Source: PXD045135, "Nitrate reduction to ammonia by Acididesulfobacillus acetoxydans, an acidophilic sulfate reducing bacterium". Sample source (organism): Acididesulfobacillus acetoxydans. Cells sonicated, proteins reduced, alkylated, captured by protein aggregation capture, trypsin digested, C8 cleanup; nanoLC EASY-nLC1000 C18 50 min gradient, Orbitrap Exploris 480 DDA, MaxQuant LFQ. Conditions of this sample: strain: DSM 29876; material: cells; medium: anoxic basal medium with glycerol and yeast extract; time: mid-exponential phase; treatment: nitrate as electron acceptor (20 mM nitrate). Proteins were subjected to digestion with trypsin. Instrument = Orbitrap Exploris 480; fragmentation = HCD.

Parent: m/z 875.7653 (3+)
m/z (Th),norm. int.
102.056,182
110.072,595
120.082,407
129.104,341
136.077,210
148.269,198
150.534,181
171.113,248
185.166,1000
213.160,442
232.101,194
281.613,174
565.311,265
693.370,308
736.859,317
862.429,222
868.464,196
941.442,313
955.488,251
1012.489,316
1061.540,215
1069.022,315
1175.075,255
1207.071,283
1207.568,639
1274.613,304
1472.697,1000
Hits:
  LVEM[+15.9949]VESVHLPTDFGDFQAVGYR (0.90)
PTMs: oxidation on M4 | Elemental formula: C118H177N29O37S | Mass error: +6.1 ppm | Share of listed intensity explained: 66% | Bonds covered: 6 of 22 | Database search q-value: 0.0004 | From protein: Riboflavin biosynthesis protein RibBA (ribBA, A0A8S0WGE8) | Protein positions: 204-226 | Taxon: Acididesulfobacillus acetoxydans | Neutral mass: 2624.274 Da | Order taken from the database: L1-V2, E3-M4, V5-L10, P11-F14, G15-F17, A19-R23
Fragment ions:
  185.166 a2
  1472.697 y13
  1207.568 y21++ M+1
  110.072 H immonium
  213.160 b2
  120.082 F immonium
  1012.489 y9
  1069.022 y19++
  693.370 y6
  1207.071 y21++
  565.311 y5
  171.113 internal AV
  136.077 Y immonium
  102.056 E immonium